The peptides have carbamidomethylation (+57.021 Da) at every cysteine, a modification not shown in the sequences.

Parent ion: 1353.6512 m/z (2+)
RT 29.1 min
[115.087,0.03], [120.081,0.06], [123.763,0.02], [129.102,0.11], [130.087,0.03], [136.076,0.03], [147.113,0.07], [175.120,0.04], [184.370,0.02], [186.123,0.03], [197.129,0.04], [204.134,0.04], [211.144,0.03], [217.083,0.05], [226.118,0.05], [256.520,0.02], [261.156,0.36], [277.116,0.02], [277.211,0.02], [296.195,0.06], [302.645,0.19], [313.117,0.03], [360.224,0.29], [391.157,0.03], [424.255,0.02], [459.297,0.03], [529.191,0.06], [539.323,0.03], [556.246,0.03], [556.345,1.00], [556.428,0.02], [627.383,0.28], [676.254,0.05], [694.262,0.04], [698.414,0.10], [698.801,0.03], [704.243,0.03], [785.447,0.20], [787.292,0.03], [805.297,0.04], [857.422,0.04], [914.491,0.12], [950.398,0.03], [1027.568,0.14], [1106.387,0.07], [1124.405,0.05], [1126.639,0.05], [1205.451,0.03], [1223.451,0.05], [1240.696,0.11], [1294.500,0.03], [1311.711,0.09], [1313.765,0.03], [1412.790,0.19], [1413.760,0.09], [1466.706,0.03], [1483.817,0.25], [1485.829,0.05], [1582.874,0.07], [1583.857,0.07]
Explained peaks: y6 at 556.345; y3 at 261.156; y4 at 360.224; y7 at 627.383; y16 at 1483.817; y9 at 785.447; y15 at 1412.790; y11 at 1027.568; y10 at 914.491; y1-H2O at 129.102; y13 at 1240.696; y8 at 698.414; y14 at 1311.711; y1 at 147.113; y17 at 1582.874; b11-H2O at 1106.387; internal PVV at 296.195; immonium F at 120.081; b6-H2O at 529.191; y12 at 1126.639; b2 at 217.083; b12 at 1223.451; b7-H2O at 676.254; b11 at 1124.405; internal PV at 197.129; y2 at 204.134; b7 at 694.262; b8-H2O at 805.297; b12-H2O at 1205.451; y5 at 459.297; y6-NH3 at 539.323; b13 at 1294.500; y2-H2O at 186.123; y1-NH3 at 130.087; internal FE at 277.116
Best match: TDSEGGFES[+27.9949]DAVATANVLESAAPVVGGK
Match probability: 90%
Other candidates: none found
PTMs: formylation on S9
Theoretical neutral mass: 2705.2668 Da
Mass error: +7.8 ppm
Explained intensity: 81%
Bond coverage: 19 of 27
Order not shown by the fragments: T1-D2, S3-F7, E8-A11

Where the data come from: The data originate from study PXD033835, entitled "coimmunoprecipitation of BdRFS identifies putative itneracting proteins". The sample was taken from Brachypodium distachyon. Sample conditions: material: leaf; health: healthy; extract: co-immunoprecipitation eluate, in-gel trypsin digest. The digestion used trypsin. Mass spectrometer Q Exactive HF, fragmentation HCD.